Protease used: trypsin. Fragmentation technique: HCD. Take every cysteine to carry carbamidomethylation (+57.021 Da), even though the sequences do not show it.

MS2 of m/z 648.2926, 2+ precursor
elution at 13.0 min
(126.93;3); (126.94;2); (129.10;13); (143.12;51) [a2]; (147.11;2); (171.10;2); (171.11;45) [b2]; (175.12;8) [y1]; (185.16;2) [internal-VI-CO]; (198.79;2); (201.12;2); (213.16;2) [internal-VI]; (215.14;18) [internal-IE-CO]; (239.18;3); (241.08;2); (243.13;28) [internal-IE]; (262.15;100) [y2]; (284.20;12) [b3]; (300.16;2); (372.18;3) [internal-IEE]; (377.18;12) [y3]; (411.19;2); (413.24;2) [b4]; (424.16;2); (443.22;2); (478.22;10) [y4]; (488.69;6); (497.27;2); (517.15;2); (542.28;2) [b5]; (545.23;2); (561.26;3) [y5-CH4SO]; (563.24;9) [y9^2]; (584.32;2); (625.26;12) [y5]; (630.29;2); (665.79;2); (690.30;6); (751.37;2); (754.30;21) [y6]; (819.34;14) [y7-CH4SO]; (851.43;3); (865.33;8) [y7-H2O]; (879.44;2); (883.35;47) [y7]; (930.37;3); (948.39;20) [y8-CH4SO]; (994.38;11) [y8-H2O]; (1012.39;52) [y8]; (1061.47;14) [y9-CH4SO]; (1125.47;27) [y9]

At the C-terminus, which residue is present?
R = arginine.

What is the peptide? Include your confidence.
* AVIEEEM[+15.9949]TN[+0.9840]SR	99%